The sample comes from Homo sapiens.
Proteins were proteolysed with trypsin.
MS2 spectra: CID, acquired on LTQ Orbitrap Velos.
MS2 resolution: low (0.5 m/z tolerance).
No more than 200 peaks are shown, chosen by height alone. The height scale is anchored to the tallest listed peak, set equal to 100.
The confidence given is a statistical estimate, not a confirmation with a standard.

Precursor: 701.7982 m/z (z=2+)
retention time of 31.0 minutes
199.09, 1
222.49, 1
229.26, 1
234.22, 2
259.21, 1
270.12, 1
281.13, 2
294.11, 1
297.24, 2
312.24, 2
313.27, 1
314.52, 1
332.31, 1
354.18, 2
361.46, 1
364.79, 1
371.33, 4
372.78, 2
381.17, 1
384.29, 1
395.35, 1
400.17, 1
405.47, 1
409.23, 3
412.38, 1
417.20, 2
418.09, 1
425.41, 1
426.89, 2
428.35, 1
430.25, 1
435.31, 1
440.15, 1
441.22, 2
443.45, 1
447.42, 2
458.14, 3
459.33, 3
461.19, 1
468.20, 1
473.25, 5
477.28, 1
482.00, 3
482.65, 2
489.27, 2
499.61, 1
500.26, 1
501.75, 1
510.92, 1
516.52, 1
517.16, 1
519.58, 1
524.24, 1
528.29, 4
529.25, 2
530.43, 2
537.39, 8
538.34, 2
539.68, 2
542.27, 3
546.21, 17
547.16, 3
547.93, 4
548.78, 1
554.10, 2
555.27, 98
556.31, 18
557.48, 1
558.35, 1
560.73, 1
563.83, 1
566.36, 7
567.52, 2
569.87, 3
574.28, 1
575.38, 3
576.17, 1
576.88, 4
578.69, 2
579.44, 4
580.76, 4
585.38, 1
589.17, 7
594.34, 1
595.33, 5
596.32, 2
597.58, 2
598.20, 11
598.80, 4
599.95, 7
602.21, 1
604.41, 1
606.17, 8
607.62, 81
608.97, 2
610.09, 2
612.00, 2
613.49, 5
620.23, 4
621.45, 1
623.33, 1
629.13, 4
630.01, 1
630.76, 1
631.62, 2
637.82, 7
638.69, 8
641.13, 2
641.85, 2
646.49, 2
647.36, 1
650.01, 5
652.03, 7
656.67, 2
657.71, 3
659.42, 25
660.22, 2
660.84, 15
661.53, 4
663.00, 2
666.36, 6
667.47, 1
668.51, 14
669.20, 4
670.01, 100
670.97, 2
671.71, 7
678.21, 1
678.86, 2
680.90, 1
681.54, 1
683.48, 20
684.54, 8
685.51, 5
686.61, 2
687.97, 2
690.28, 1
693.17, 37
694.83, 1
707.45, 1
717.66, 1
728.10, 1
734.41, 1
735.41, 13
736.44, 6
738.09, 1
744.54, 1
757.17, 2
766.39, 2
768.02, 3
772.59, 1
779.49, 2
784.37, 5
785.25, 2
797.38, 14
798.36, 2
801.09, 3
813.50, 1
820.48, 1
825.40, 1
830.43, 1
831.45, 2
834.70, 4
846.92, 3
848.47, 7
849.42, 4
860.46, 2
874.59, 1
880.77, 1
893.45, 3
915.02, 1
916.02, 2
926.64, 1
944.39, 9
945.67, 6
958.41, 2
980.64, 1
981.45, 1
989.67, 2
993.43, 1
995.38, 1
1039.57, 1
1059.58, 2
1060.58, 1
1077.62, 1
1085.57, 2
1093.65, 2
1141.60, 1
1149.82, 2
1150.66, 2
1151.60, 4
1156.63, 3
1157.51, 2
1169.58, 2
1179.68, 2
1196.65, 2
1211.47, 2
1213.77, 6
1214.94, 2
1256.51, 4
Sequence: [+42.0106]-M[+15.9949]GPDM[+15.9949]ELPSHSK
ID confidence: 99%
Calculated mass: 1401.5905 Da | Error: -6.1 ppm | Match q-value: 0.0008 | Source protein: Hypermethylated in cancer 2 protein (HIC2, Q96JB3) | Location: 19-30 | Organism: Homo sapiens | Order not fixed by the main ion series: G2-D4
Fragment ions: 234.22 [y_2], 354.18 [y_3-17], 371.33 [y_3], 458.14 [y_4], 555.27 [y_5], 556.31 [y_5+i], 598.20 [y_11-18(2+)], 606.17 [b_5], 607.62 [y_11(2+)], 668.51 [y_6], 693.17 [precursor-18(2+)], 735.41 [b_6], 736.44 [b_6+i], 779.49 [y_7-18], 797.38 [y_7], 798.36 [y_7+i], 944.39 [y_8], 1169.58 [b_10], 1256.51 [b_11]